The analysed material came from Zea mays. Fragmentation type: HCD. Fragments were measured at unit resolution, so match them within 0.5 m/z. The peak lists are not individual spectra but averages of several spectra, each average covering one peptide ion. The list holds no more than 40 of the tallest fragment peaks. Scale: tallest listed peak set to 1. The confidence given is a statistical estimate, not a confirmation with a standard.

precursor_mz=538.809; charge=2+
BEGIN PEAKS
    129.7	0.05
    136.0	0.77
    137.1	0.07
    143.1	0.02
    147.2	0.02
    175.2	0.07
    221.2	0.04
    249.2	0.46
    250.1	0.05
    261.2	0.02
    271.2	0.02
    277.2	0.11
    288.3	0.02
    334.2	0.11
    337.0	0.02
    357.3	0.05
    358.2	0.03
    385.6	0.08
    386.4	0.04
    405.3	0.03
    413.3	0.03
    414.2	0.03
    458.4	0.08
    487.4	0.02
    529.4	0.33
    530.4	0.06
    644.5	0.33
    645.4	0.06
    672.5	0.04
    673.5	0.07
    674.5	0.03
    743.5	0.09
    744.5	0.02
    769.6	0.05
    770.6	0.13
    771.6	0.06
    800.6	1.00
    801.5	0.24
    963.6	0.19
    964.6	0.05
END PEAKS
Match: LYGVDAGLIR - 99%
Modifications: none
Formula: C49H81N13O14
Calculated mass: 1075.6026 Da
Cleavages seen: 8 of 9
Fragment matches: Imm-Y at 136.0 | y1 at 175.2 | a2 at 249.2 | y2-NH3 at 271.2 | b2 at 277.2 | y2 at 288.3 | b3 at 334.2 | a4 at 405.3 | y4 at 458.4 | y5 at 529.4 | y6 at 644.5 | y6 isotope at 645.4 | y7 at 743.5 | y7 isotope at 744.5 | y8 at 800.6 | y8 isotope at 801.5 | y9 at 963.6 | y9 isotope at 964.6